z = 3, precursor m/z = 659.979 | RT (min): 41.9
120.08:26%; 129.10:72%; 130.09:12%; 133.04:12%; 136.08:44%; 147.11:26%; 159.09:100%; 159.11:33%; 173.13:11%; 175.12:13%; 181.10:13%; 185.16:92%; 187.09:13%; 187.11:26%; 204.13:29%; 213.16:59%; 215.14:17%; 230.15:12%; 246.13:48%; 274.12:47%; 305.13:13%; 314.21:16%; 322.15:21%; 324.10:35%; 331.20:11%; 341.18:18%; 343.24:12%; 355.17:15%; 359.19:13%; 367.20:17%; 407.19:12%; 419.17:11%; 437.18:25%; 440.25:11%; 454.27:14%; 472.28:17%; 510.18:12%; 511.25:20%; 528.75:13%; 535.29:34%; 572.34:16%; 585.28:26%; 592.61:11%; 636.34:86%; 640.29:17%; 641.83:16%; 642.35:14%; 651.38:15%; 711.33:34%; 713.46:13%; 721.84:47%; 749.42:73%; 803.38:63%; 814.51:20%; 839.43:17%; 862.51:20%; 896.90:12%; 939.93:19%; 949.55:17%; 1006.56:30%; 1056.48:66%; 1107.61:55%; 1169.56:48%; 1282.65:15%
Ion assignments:
129.10 y_1-H2O
130.09 y_1-NH3
133.04 C(cam) immonium
136.08 Y immonium
147.11 y_1
159.09 W immonium
159.11 a_2
187.11 b_2
204.13 y_2
355.17 b_3-H2O
367.20 y_3
419.17 int(SWY-H2O)
437.18 int(SWY)
510.18 int(WYC(cam))
511.25 y_5
528.75 y_10^2
585.28 y_11^2
640.29 y_6
641.83 y_12^2
711.33 y_7
721.84 y_13^2
803.38 y_14^2
839.43 y_8
939.93 y_16^2
1056.48 y_10
1169.56 y_11
1282.65 y_12
Suggested sequence: VSWYC(cam)ILGC(cam)KAEGSYGK
Reliability: 99%
PTMs: carbamidomethylation on C5 and carbamidomethylation on C9
Elemental formula: C88H132N22O26S2
Calculated mass: 1976.9125 Da
Explained intensity: 46%
Cleavages seen: 14 of 16
Observed mass: 1976.915 Da

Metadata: Experimental condition: run type: standard. Fragmentation type: HCD. The peptides are synthetic standards.